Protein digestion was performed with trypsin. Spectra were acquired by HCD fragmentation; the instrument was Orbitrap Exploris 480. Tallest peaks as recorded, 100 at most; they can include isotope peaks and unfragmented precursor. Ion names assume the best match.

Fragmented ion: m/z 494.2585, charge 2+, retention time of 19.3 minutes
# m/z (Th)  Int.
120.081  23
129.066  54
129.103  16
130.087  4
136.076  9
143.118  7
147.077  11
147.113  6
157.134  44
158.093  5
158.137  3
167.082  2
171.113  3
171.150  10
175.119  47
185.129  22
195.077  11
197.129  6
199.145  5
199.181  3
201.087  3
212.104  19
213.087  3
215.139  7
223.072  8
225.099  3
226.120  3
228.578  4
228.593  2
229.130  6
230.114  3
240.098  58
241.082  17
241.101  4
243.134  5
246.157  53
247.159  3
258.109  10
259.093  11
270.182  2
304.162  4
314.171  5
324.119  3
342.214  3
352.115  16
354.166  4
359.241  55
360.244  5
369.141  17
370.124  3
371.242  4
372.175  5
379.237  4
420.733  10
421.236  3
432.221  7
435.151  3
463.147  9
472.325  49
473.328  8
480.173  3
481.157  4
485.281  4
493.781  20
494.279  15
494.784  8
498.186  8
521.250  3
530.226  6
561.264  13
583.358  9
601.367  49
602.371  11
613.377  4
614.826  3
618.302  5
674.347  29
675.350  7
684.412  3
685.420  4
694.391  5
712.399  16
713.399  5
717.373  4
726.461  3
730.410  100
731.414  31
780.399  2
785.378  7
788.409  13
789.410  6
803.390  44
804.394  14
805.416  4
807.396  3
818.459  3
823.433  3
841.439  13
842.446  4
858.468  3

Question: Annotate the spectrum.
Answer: y1 = 175.119, y2 = 246.157, y3 = 359.241, y4 = 472.325, y5 = 601.367, y6 = 730.410, y7 = 858.468, b2 = 258.109, y1-NH3 = 158.093, y2-NH3 = 229.130, y3-NH3 = 342.214, y5-H2O = 583.358, y6-H2O = 712.399, y7-NH3 = 841.439, y7-H2O++ = 420.733, b2-H2O = 240.098, b2-NH3 = 241.082, b3-H2O = 369.141, b3-NH3 = 370.124, b4-H2O = 498.186, a2 = 230.114, internal LA-CO = 157.134, internal LA = 185.129, internal EL-CO = 215.139, internal EL = 243.134, internal EE = 259.093, internal EEL-H2O = 354.166, internal EEL = 372.175, internal LA-CO M+1 = 158.137, b2-H2O M+1 = 241.101, y2 M+1 = 247.159, y3 M+1 = 360.244, y7-H2O++ M+1 = 421.236, y4 M+1 = 473.328, y5 M+1 = 602.371, y6-H2O M+1 = 713.399, y6 M+1 = 731.414, y7-NH3 M+1 = 842.446

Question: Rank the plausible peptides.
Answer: EQEELLAR [99%]

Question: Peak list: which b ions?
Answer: b2.